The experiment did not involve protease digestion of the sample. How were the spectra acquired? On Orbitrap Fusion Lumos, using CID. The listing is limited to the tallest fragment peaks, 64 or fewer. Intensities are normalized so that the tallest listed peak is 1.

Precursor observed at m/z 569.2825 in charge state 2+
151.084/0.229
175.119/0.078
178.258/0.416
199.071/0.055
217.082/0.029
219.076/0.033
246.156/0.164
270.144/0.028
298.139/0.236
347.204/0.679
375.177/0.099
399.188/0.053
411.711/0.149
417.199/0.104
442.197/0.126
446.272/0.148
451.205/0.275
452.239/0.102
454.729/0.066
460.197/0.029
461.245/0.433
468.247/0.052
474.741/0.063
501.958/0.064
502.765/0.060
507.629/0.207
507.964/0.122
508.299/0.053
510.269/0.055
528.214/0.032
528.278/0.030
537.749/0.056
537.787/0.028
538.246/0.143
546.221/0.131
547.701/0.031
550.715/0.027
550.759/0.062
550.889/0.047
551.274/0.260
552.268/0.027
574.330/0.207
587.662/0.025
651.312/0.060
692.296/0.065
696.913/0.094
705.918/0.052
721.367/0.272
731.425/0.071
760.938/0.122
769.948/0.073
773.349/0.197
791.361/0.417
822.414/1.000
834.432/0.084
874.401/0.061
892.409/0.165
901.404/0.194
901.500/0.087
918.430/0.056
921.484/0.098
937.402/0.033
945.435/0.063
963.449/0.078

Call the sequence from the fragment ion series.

The precursor, m/z 569.2825 with charge state 2+, has neutral mass 1136.550 Da.

y series (read from the C-terminus; start 19.018, water plus a proton):
y1 175.119: +156.101 = R
y2 246.156: +71.037 = A
y3 347.204: +101.048 = T
y4 446.272: +99.068 = V
y5 574.330: +128.058 = Q
y6 721.367: +147.037 = M(+15.99)
y7 822.414: +101.047 = T
y8 921.484: +99.070 = V
Gap between the last y ion and the whole peptide (MH+): 216.07 = a mass that would fit C + L/I, or D + T, or E + S

Reading from the N-terminal end, the b series starts at a proton (1.007):
b2 217.082: +216.075 = a mass that would fit C + L/I, or D + T, or E + S
b4 417.199: +200.117 = a mass that would fit L/I + S, or T + V
b6 692.296: +275.097 = a mass that would fit M(+15.99) + Q
b7 791.361: +99.065 = V
b8 892.409: +101.048 = T
b9 963.449: +71.040 = A
Step from the last b ion to MH+ less water: 156.10 = R

What the steps support is (216.075 Da)VTM[Oxidation]QVTAR; they leave the rest open.

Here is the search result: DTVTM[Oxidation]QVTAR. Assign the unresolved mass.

216.075 Da is DT, whose residues add up to 216.075.
Total: 1136.550 Da calculated, 1136.550 Da from the precursor.

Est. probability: 99%
Annotation: 175.119 (y1) | 199.071 (b2-18) | 217.082 (b2) | 246.156 (y2) | 298.139 (b3-18) | 347.204 (y3) | 399.188 (b4-18) | 411.711 (y7(2+)) | 417.199 (b4) | 446.272 (y4) | 452.239 (y8-18(2+)) | 461.245 (y8(2+)) | 502.765 (y9-18(2+)) | 546.221 (b5-18) | 574.330 (y5) | 692.296 (b6) | 721.367 (y6) | 773.349 (b7-18) | 791.361 (b7) | 822.414 (y7) | 874.401 (b8-18) | 892.409 (b8) | 921.484 (y8) | 945.435 (b9-18) | 963.449 (b9)